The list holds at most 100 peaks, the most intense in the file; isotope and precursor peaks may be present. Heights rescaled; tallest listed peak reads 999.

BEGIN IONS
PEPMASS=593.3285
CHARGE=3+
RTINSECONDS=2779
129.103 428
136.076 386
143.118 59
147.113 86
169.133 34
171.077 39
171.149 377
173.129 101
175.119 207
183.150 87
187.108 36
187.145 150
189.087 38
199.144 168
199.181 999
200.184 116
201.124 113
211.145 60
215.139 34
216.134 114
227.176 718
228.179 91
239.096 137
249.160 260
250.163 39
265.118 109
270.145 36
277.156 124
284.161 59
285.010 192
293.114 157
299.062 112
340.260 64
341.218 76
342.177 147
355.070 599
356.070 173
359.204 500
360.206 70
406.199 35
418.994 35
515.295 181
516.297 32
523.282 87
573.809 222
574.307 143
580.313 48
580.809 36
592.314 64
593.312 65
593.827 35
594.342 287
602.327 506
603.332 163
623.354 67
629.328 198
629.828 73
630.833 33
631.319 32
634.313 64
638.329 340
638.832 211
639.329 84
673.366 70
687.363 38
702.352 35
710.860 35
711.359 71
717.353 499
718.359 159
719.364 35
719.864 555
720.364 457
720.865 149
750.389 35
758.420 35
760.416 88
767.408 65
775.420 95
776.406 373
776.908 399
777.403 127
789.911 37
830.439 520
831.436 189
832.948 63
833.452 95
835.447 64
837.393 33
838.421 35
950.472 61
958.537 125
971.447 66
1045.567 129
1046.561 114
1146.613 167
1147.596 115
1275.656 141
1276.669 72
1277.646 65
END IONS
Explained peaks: 199.181 [a2] | 227.176 [b2] | 719.864 [y13++] | 602.327 [y6] | 359.204 [y3] | 720.364 [y13++ 13C] | 776.908 [y14++ 13C] | 136.076 [imm. Y] | 776.406 [y14++] | 638.329 [y12++] | 249.160 [int IY-CO] | 638.832 [y12++ 13C] | 175.119 [y1] | 629.328 [y12-H2O++] | 515.295 [y5] | 603.332 [y6 13C] | 720.865 [y13++ 13C2] | 342.177 [y3-NH3] | 1275.656 [y12] | 777.403 [y14++ 13C2] | 277.156 [int IY] | 200.184 [a2 13C] | 201.124 [int SL] | 173.129 [int SL-CO] | 833.452 [y15++ 13C] | 228.179 [b2 13C] | 639.329 [y12++ 13C2] | 629.828 [y12-H2O++ 13C] | 1276.669 [y12 13C] | 360.206 [y3 13C] | 767.408 [y14-H2O++] | 340.260 [b3] | 832.948 [y15++] | 284.161 [int VPS] | 580.313 [b10-NH3++] | 250.163 [int IY-CO 13C] | 710.860 [y13-H2O++] | 516.297 [y5 13C]
Ranked matches:
1. LLIYK[Carboxymethyl]ASSLESGVPSR (prob. 65%)
Measured neutral mass: 1776.964 Da

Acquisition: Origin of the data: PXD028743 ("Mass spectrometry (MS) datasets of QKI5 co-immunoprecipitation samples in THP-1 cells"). Material from Homo sapiens was analysed. The sample: strain: THP-1; material: nuclear lysate; treatment: anti-QKI5 immunoprecipitation. The peptides result from digestion with trypsin. Fragmentation: HCD; instrument: Q Exactive.